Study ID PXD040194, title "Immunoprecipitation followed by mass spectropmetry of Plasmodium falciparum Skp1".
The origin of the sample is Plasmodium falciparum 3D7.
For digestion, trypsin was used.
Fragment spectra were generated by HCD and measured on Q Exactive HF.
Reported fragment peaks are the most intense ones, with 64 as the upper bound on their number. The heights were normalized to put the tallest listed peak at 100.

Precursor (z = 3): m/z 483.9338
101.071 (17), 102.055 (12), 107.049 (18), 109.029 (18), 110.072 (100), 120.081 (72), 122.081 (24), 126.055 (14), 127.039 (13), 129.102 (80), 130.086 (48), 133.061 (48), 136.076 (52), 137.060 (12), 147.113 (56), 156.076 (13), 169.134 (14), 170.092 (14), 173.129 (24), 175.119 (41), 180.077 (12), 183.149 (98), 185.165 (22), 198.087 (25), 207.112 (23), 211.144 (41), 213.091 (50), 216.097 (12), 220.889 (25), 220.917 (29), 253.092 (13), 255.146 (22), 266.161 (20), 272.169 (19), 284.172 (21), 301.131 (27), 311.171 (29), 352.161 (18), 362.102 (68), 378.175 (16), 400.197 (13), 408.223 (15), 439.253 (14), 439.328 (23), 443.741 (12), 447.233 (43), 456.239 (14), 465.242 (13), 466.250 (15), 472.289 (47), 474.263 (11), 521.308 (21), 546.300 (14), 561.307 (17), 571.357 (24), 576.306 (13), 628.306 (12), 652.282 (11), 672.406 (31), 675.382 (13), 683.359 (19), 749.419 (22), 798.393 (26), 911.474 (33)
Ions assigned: 147.113 = y1, 284.172 = y2, 447.233 = y3, 546.300 = y4, 683.359 = y5, 798.393 = y6, 911.474 = y7, 456.239 = y7 2+, 561.307 = y9 2+, 216.097 = b2, 129.102 = y1-H2O, 130.086 = y1-NH3, 266.161 = y2-H2O, 198.087 = b2-H2O, 311.171 = b3-H2O, 408.223 = b4-H2O, 521.308 = b5-H2O, 749.419 = b7-H2O, 443.741 = b8-H2O 2+, 101.071 = a1, 352.161 = DHV internal, 400.197 = HVY internal, 439.253 = PIID internal, 465.242 = IDHV internal, 675.382 = PIIDHV internal, 110.072 = imm(H), 136.076 = imm(Y)
Candidates, best first:
  QSLPIIDHVYHK (0.99)
Mods: none; Formula: C67H104N18O18; Error: +1.4 ppm; Explained intensity: 44%; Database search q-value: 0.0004; From protein: High molecular weight rhoptry protein 2 (RhopH2, C0H571); Residues: 771-782; Neutral mass: 1448.780 Da; Stretches of unproven order: Q1-S2, P4-I5